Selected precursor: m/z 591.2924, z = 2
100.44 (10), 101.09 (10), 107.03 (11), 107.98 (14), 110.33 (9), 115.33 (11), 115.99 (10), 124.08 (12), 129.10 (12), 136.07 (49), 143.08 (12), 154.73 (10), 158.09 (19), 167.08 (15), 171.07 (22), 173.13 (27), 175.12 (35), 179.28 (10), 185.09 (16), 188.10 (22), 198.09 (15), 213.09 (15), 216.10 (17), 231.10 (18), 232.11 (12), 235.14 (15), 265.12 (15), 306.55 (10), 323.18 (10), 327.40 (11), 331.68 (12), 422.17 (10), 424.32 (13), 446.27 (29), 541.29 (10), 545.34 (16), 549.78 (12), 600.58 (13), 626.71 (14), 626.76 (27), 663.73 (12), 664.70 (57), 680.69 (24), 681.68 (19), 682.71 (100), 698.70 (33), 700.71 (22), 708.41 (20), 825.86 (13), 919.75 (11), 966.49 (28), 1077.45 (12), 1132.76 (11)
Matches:
1. NTEEYVATVR (almost certain)
Modified residues: none
Elemental formula: C50H80N14O19
Theoretical neutral mass: 1180.5724 Da
Error: -1.8 ppm
Cleavages seen: 5 of 9
Protein: Glutathione S-transferase alpha (J7IAK1)
Protein's organism: Mytilus galloprovincialis
Observed mass: 1180.570 Da
What each peak is:
mz,ion
136.07,imm Y
175.12,y_1
446.27,y_4
966.49,y_8
188.10,a_2
708.41,y_6
158.09,y_1-NH3
216.10,b_2
545.34,y_5
198.09,b_2-H2O

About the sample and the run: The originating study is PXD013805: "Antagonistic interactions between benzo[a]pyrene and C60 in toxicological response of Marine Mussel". Sample: Mytilus galloprovincialis. Marine mussels were exposed for 3 days to benzo[a]pyrene, fullerene (nC60) or mixtures of benzo[a]pyrene with 1 mg/L nC60, against a DMSO vehicle control, to study the interaction of the two contaminants. Label-free shotgun proteomics of digestive gland tissue (3 pooled mussels per replicate) was used alongside DNA damage biomarkers and chemical uptake measurements. The sample: material: digestive gland. Digestion enzyme: trypsin. Mass spectrometer: LTQ Orbitrap Velos.